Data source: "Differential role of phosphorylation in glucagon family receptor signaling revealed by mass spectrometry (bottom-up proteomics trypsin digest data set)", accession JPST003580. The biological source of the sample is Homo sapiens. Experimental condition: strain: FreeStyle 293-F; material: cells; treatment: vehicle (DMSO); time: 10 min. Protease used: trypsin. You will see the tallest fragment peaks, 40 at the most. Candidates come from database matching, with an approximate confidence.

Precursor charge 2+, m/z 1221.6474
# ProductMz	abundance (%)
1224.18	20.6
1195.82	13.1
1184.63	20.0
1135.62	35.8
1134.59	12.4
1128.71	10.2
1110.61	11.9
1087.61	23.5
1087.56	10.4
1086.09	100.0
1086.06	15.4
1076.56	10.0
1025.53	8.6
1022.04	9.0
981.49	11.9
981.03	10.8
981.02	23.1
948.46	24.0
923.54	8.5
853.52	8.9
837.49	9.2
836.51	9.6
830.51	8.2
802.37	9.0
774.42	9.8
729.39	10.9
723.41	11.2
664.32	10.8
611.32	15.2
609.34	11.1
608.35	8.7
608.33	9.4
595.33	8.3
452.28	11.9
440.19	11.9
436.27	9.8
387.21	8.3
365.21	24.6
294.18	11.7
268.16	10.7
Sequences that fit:
* [Carbamidomethyl]-DVPIGAIIC[Carbamidomethyl]ITVGKPEDIEAFK: less likely, 30%
* D[Carbamidomethyl]VPIGAIIC[Carbamidomethyl]ITVGKPEDIEAFK: less likely, 10%
Positional isomers that this scan does not fully resolve.
Observed mass: 2441.280 Da
Annotated peaks, taking the likeliest candidate: [(268.16, "internal PIG"), (294.18, "y2"), (365.21, "y3"), (723.41, "b7"), (948.46, "y8"), (981.02, "y18++"), (1076.56, "y9"), (1086.09, "y20++"), (1135.62, "y21++")]